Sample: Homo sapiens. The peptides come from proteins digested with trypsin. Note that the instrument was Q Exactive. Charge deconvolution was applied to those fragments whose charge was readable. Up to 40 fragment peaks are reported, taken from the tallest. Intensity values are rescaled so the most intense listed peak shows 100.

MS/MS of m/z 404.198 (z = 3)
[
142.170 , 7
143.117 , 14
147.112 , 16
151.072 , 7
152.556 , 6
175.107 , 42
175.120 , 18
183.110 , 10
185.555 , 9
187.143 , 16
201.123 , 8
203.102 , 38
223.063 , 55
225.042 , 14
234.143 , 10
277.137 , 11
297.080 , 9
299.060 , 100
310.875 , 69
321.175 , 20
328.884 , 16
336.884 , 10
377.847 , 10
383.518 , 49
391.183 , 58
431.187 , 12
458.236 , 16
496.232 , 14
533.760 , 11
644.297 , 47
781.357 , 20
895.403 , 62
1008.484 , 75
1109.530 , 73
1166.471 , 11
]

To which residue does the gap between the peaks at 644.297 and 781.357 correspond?
Peak-to-peak difference 137.060; matches histidine (H), residue mass 137.059.

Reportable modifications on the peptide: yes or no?
Modifications to report: none.

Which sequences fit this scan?
1. TTLNHADHSSK (99%)

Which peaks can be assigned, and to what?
{"147.11": "y1", "175.11": "a2", "203.10": "b2", "234.14": "y2", "321.18": "y3", "391.18": "y7²⁺", "458.24": "y4", "496.23": "y9-NH3²⁺", "644.30": "y6", "781.36": "y7", "895.40": "y8", "1008.48": "y9", "1109.53": "y10"}

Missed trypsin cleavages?
There are none.

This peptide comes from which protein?
EH domain-binding protein 1 (EHBP1, Q8NDI1), residues 794 to 804.